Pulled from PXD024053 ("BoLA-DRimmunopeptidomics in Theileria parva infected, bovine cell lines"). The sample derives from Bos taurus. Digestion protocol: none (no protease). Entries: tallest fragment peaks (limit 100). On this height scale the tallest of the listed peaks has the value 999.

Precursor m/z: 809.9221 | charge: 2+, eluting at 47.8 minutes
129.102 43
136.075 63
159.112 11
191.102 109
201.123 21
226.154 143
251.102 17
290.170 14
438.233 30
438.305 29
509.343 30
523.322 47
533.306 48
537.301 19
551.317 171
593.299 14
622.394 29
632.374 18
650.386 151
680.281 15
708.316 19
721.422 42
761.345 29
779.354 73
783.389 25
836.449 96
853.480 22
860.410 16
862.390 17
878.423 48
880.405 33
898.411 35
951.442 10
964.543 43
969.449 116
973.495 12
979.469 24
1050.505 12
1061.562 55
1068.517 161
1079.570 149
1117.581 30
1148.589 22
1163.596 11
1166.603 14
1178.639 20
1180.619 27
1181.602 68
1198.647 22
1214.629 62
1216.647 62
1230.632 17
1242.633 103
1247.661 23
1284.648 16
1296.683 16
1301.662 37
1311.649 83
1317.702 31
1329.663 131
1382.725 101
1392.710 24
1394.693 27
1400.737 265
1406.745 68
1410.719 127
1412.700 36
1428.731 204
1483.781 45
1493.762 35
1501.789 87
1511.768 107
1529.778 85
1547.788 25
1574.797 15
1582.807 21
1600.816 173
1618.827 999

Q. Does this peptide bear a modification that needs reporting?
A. Yes. The peptide carries the following: cyclisation to pyroglutamate on the N-terminus.

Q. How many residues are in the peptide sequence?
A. 15 residues.

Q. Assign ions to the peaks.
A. 191.102 = y2 +TA, 290.170 = y3 +V, 783.389 = y7, 898.411 = y8 +D, 969.449 = y9 +A, 1068.517 = y10 +V, 1181.602 = y11 +I, 1406.745 = y13 +PK, 438.233 = b4, 551.317 = b5 +I, 650.386 = b6 +V, 721.422 = b7 +A, 836.449 = b8 +D, 964.543 = b9 +K, 1079.570 = b10 +D, 1242.633 = b11 +Y, 1329.663 = b12 +S, 1428.731 = b13 +V, 1529.778 = b14 +T, 880.405 = y8-H2O, 951.442 = y9-H2O, 1050.505 = y10-H2O, 1163.596 = y11-H2O, 533.306 = b5-H2O, 632.374 = b6-H2O, 1061.562 = b10-H2O, 1311.649 = b12-H2O, 1410.719 = b13-H2O, 1511.768 = b14-H2O, 523.322 = a5, 622.394 = a6, 1301.662 = a12, 1400.737 = a13, 1501.789 = a14, 1618.827 = precursor, 201.123 = int(VT), 226.154 = int(PK), 251.102 = int(YS), 438.305 = int(PKIV), 509.343 = int(PKIVA), 136.075 = immonium Y

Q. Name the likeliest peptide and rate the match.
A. [Gln->pyro-Glu]-QTPKIVADKDYSVTA (prob. 0.99)

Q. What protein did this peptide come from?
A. L-lactate dehydrogenase B chain (LDHB, Q5E9B1), residues 74 to 88.

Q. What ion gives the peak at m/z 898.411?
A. The signal at m/z 898.411 corresponds to y8, namely the last 8 residues (DKDYSVTA), charge 1+.

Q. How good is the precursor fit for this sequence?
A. The expected m/z is 809.9198, making the error +2.9 ppm.